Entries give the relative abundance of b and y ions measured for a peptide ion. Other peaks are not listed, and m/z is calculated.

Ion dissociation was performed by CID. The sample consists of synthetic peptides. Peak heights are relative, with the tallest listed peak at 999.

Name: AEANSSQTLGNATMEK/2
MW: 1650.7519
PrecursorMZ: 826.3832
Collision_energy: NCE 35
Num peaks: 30
272.12 10 b3
276.16 40 y2
386.17 40 b4
407.20 100 y3
473.20 50 b5
508.24 210 y4
560.23 30 b6
579.28 140 y5
633.80 10 y12 2+
688.29 60 b7
690.82 80 y13 2+
693.32 130 y6
726.34 240 y14 2+
750.35 999 y7
789.34 70 b8
790.86 30 y15 2+
863.43 340 y8
902.42 190 b9
959.44 40 b10
964.48 470 y9
1073.49 50 b11
1092.54 200 y10
1144.52 130 b12
1179.57 260 y11
1245.57 60 b13
1266.60 180 y12
1376.61 60 b14
1380.64 50 y13
1451.68 20 y14
1505.65 70 b15

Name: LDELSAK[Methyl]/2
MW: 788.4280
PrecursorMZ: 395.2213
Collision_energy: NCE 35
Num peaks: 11
161.13 40 y1
229.12 639 b2
232.17 50 y2
319.20 400 y3
358.16 170 b3
432.28 330 y4
471.24 80 b4
558.28 10 b5
561.32 999 y5
629.31 10 b6
676.35 460 y6

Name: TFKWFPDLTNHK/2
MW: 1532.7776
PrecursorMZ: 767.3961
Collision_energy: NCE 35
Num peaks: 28
249.12 10 b2
284.17 20 y2
377.22 120 b3
398.21 30 y3
412.72 20 y7 2+
486.25 10 y8 2+
499.26 60 y4
518.27 10 b8 2+
563.30 559 b4
568.79 10 b9 2+
579.29 70 y9 2+
612.35 270 y5
625.81 20 b10 2+
643.34 579 y10 2+
694.34 160 b11 2+
710.37 569 b5
716.87 40 y11 2+
727.37 90 y6
807.42 150 b6
824.43 999 y7
922.45 150 b7
971.49 859 y8
1035.53 50 b8
1136.58 30 b9
1157.57 689 y9
1250.62 40 b10
1285.67 40 y10
1387.68 50 b11

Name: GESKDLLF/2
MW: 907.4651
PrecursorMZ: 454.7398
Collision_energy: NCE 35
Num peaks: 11
166.09 470 y1
187.07 110 b2
274.10 10 b3
279.17 60 y2
372.20 80 b7 2+
402.20 10 b4
426.23 10 y7 2+
630.31 90 b6
635.38 20 y5
722.41 310 y6
743.39 999 b7

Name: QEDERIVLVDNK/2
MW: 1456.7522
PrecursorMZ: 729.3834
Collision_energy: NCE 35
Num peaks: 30
258.11 160 b2
261.16 60 y2
344.21 40 y6 2+
373.14 360 b3
376.18 60 y3
386.19 170 b6 2+
400.75 140 y7 2+
475.25 100 y4
492.26 190 b8 2+
502.18 220 b4
541.80 430 b9 2+
543.32 240 y9 2+
588.34 230 y5
599.31 440 b10 2+
600.83 500 y10 2+
656.33 390 b11 2+
658.28 200 b5
665.35 999 y11 2+
687.40 549 y6
771.36 10 b6
800.49 20 y7
870.43 240 b7
956.59 40 y8
983.52 280 b8
1082.58 30 b9
1085.63 500 y9
1197.61 40 b10
1200.66 50 y10
1311.65 769 b11
1329.70 150 y11

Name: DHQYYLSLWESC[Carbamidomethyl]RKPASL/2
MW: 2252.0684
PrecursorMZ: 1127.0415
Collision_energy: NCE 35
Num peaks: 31
381.15 50 b3
387.22 20 y4
515.32 20 y5
544.22 50 b4
671.42 30 y6
707.28 90 b5
820.36 120 b6
831.45 50 y7
869.89 20 b13 2+
907.39 40 b7
918.48 180 y8
933.93 120 b14 2+
936.97 50 y15 2+
982.46 20 b15 2+
1001.00 170 y16 2+
1017.98 90 b16 2+
1020.48 60 b8
1047.53 170 y9
1061.49 120 b17 2+
1069.53 999 y17 2+
1206.56 60 b9
1233.60 210 y10
1335.60 70 b10
1346.69 90 y11
1422.63 20 b11
1433.72 210 y12
1546.80 100 y13
1709.87 70 y14
1738.76 20 b13
1866.86 50 b14
1872.93 50 y15

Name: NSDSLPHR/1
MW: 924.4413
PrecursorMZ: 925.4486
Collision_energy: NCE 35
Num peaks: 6
409.23 40 y3
522.31 40 y4
609.35 999 y5
724.37 50 y6
751.34 70 b7
811.41 20 y7

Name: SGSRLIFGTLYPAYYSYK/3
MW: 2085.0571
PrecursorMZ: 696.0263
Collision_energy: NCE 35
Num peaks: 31
397.21 30 y3
446.22 410 y7 2+
460.25 80 b9 2+
501.28 10 b5
516.80 260 b10 2+
527.75 190 y8 2+
560.27 40 y4
584.29 230 y9 2+
598.33 599 b11 2+
614.36 50 b6
634.81 10 y10 2+
646.85 30 b12 2+
663.32 20 y11 2+
682.37 30 b13 2+
723.33 50 y5
736.86 20 y12 2+
761.43 30 b7
763.90 20 b14 2+
794.37 50 y6
818.45 20 b8
845.44 10 b15 2+
849.94 10 y14 2+
888.95 20 b16 2+
891.42 999 y7
919.50 90 b9
970.48 30 b17 2+
971.51 10 y16 2+
1032.58 170 b10
1054.49 350 y8
1167.57 20 y9
1195.65 120 b11

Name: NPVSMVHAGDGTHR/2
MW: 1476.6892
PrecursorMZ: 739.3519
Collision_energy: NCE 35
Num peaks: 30
311.17 81 b3
312.18 30 y2
398.20 50 b4
413.23 10 y3
425.70 20 y8 2+
470.25 545 y4
475.23 20 y9 2+
529.24 61 b5
540.75 20 y10 2+
583.77 20 b12 2+
584.27 242 y11 2+
585.27 50 y5
628.31 222 b6
633.80 202 y12 2+
642.30 414 y6
652.30 20 b13 2+
682.33 313 y13 2+
713.33 484 y7
765.37 192 b7
836.41 313 b8
850.39 999 y8
893.43 50 b9
949.46 424 y9
1008.46 444 b10
1065.48 20 b11
1080.50 192 y10
1166.53 30 b12
1167.53 565 y11
1266.60 40 y12
1303.58 91 b13

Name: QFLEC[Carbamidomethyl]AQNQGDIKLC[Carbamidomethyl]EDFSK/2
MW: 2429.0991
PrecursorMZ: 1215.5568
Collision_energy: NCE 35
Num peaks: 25
381.21 125 y3
496.24 42 y4
625.28 42 y5
785.31 291 y6
877.39 42 b7
898.40 416 y7
956.93 291 y16 2+
991.43 83 b8
1021.45 208 y17 2+
1026.49 416 y8
1077.99 166 y18 2+
1119.49 83 b9
1139.58 999 y9
1142.50 166 b19 2+
1151.53 458 y19 2+
1176.51 42 b10
1254.60 42 y10
1291.54 166 b11
1311.62 291 y11
1404.62 42 b12
1439.68 83 y12
1553.73 250 y13
1645.80 42 b14
1752.82 83 y15
1912.85 83 y16